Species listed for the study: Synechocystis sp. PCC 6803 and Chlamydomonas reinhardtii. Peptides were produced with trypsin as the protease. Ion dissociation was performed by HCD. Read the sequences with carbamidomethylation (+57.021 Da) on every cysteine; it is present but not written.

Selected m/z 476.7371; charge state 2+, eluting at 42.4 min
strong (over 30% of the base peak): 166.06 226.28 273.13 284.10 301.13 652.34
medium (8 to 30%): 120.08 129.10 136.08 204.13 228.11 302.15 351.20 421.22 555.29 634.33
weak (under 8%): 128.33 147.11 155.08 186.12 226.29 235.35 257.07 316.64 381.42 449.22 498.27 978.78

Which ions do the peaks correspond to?
120.08 = imm F, 129.10 = y1-H2O, 136.08 = imm Y, 147.11 = y1, 155.08 = internal PG, 186.12 = y2-H2O, 204.13 = y2, 273.13 = a2, 301.13 = b2, 302.15 = internal PGF, 351.20 = y3, 449.22 = internal PGFF, 498.27 = y4, 555.29 = y5, 652.34 = y6

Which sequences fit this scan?
YHPGFFGK (confidence 0.99)

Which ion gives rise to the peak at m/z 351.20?
At m/z 351.20 the ion is y3, which denotes the last 3 residues (FGK), charge 1+.

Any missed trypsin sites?
No site was missed.